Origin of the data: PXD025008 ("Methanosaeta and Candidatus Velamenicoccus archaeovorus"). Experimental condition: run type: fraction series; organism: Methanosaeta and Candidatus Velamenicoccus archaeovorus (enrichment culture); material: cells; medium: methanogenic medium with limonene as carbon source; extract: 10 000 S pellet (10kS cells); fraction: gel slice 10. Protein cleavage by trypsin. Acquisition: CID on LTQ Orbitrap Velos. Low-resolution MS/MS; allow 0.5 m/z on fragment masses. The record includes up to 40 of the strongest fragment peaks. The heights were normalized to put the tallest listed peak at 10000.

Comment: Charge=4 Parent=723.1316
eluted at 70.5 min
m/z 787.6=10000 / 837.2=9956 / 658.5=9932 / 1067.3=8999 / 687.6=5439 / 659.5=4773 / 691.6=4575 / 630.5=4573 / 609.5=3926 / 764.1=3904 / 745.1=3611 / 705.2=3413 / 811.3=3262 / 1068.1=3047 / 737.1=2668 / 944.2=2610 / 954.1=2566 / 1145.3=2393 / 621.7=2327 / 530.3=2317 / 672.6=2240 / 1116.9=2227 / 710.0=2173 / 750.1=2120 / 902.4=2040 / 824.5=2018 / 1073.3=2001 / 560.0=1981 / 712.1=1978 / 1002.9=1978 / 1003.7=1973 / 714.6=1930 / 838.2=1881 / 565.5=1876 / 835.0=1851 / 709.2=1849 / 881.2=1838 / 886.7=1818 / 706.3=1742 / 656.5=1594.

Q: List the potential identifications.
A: NKGFQVAEEDVVTVMLEDKVGAAAAVAK (very strong)

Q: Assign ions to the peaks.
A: 787.6 (y16^2+), 837.2 (y17^2+), 658.5 (y8), 1067.3 (b19^2+), 687.6 (y14^2+), 659.5 (y8 13C), 609.5 (b11^2+), 764.1 (b21^3+), 811.3 (b23^3+), 737.1 (y15^2+), 944.2 (y19^2+), 1145.3 (b21^2+), 530.3 (y6), 1116.9 (b20^2+), 824.5 (b15^2+), 1073.3 (y21^2+), 560.0 (b10^2+), 1002.9 (b18^2+), 565.5 (y12^2+), 835.0 (b24^3+), 881.2 (b16^2+), 886.7 (y18^2+)

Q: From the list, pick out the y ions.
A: y6, y8, y12, y14, y15, y16, y17, y18, y19 and y21.

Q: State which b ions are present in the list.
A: b10, b11, b15, b16, b18, b19, b20, b21, b23 and b24.

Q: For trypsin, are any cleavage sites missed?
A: 2 found, after K2 and K19.

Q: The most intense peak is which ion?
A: The m/z 787.6 peak is y16^2+, meaning the last 16 residues (TVMLEDKVGAAAAVAK), charge 2+.